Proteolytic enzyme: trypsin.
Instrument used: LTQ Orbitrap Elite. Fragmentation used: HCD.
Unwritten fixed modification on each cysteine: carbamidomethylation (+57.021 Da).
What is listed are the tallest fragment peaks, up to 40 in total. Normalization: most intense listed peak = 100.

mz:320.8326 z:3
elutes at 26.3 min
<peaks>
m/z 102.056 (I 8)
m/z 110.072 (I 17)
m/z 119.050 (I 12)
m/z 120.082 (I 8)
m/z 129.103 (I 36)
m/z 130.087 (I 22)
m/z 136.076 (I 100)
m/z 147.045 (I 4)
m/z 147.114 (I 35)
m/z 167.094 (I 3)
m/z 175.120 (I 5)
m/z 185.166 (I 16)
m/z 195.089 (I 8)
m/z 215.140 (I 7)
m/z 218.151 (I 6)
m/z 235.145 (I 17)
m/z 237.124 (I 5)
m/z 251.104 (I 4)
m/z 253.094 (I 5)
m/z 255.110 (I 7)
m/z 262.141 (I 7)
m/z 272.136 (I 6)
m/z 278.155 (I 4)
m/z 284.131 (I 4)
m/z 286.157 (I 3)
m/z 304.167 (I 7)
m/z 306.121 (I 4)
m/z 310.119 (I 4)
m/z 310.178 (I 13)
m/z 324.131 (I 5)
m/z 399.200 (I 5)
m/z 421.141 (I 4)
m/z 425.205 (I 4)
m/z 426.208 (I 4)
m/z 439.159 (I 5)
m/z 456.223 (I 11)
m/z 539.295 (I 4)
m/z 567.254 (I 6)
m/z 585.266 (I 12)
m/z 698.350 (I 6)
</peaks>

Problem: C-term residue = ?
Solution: Lysine (K)

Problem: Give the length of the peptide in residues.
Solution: 8 amino acid residues.

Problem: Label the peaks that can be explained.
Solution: y1 (147.114); y2 (262.141); y3 (399.200); y4 (456.223); y5 (585.266); y6 (698.350); y1-H2O (129.103); y1-NH3 (130.087); y5-H2O (567.254); y5-H2O++ (284.131); a2 (235.145); internal GH-CO (167.094); internal GH (195.089); internal HD (253.094); internal EGH-H2O (306.121); internal GHD (310.119); internal EGH (324.131); internal EGHD (439.159); immonium E (102.056); immonium H (110.072); immonium Y (136.076)

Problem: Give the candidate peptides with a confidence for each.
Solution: YVLEGHDK
Confidence: very high, 99%